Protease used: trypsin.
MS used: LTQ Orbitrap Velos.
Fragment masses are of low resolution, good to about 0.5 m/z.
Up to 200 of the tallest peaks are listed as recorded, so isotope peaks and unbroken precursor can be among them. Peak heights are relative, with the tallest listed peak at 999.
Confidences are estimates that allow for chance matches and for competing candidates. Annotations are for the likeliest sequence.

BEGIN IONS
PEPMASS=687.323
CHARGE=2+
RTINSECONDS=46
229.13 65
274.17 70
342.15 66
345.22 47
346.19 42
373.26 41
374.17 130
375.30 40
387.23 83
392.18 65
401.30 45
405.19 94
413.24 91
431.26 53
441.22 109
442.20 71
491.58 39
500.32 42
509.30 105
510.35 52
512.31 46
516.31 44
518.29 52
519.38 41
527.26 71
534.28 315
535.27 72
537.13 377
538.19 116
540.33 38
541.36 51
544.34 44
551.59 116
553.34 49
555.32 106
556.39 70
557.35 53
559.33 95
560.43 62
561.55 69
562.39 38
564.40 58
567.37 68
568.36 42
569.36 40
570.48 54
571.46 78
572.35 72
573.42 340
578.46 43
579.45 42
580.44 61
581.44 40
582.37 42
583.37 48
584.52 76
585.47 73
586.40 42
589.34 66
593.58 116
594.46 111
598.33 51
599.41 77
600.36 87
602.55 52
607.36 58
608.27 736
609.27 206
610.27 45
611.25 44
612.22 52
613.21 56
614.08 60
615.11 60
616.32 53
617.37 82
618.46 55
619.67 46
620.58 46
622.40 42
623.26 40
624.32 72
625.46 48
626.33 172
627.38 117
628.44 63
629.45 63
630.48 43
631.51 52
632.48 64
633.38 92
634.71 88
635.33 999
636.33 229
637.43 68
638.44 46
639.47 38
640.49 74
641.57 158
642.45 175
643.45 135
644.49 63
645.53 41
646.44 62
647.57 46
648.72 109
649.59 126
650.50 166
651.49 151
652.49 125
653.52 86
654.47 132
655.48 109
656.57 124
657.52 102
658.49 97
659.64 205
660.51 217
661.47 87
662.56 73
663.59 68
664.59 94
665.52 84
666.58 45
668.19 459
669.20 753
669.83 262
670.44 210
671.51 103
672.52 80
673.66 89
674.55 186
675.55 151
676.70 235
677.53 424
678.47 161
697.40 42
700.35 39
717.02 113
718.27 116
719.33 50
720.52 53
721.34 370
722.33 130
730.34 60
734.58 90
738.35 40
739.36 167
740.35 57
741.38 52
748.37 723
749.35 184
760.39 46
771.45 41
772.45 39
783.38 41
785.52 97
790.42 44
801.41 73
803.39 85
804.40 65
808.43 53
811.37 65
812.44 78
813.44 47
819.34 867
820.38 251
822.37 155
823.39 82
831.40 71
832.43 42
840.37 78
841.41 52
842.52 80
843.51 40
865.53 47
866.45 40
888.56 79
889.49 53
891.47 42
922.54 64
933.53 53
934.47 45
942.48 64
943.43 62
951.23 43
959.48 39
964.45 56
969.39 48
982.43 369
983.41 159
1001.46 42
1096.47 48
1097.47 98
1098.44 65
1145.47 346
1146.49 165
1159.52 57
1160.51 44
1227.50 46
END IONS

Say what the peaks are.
[(405.19, "y3 +EEK"), (534.28, "y4 +E"), (635.33, "y5 +T"), (748.37, "y6 +L"), (819.34, "y7 +A"), (982.43, "y8 +Y"), (1145.47, "y9 +Y"), (573.42, "y9++"), (229.13, "b2 +EV"), (392.18, "b3 +Y"), (555.32, "b4 +Y"), (626.33, "b5 +A"), (739.36, "b6 +L"), (840.37, "b7 +T"), (969.39, "b8 +E"), (1227.50, "b10 +EE"), (387.23, "y3-H2O"), (730.34, "y6-H2O"), (801.41, "y7-H2O"), (964.45, "y8-H2O"), (374.17, "b3-H2O"), (537.13, "b4-H2O"), (608.27, "b5-H2O"), (721.34, "b6-H2O"), (822.37, "b7-H2O"), (527.26, "a4"), (375.30, "b3-H2O isotope"), (535.27, "y4 isotope"), (538.19, "b4-H2O isotope"), (609.27, "b5-H2O isotope"), (636.33, "y5 isotope"), (722.33, "b6-H2O isotope"), (740.35, "b6 isotope"), (749.35, "y6 isotope"), (820.38, "y7 isotope"), (823.39, "b7-H2O isotope"), (841.41, "b7 isotope"), (983.41, "y8 isotope"), (1146.49, "y9 isotope")]

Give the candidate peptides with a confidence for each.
{"EVYYALTEEEK": "near certain"}